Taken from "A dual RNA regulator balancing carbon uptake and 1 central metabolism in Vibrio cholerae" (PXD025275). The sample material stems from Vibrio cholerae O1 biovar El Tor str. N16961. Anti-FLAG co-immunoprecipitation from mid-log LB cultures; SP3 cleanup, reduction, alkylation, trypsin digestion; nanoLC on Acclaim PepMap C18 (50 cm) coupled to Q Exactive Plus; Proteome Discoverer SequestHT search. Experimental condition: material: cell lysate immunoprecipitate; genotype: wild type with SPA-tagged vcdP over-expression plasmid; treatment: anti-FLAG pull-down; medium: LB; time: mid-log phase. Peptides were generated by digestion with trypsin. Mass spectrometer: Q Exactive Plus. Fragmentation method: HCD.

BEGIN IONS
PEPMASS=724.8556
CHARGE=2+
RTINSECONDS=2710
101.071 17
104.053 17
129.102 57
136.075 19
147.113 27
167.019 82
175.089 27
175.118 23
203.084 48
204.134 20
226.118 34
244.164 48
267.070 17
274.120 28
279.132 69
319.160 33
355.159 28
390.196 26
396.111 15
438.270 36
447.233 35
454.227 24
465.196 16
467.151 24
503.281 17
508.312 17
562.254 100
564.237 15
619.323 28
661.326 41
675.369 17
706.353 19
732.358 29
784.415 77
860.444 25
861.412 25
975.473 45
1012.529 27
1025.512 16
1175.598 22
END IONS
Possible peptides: {"MAASLDGQTALAN[Deamidated]GK": "99%"}
PTMs: deamidation on N13 | Formula: C59H101N17O23S | Calculated monoisotopic mass: 1447.6977 Da | Precursor mass error: -0.7 ppm | Backbone bonds with an ion: 10 of 14 | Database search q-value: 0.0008 | Protein match: Riboflavin biosynthesis protein RibD (VC_2271, Q9KPU1) | Protein positions: 158-172 | Precursor neutral mass: 1447.697 Da | Order taken from the database: M1-A2, S4-L5, G7-Q8, T9-A10
Annotation: 101.071 = immonium Q; 104.053 = immonium M; 129.102 = y(1)-H2O; 147.113 = y(1); 175.089 = a(2); 203.084 = b(2); 204.134 = y(2); 274.120 = b(3); 319.160 = y(3); 390.196 = y(4); 503.281 = y(5); 675.369 = y(7); 860.444 = y(9); 975.473 = y(10); 1175.598 = y(12)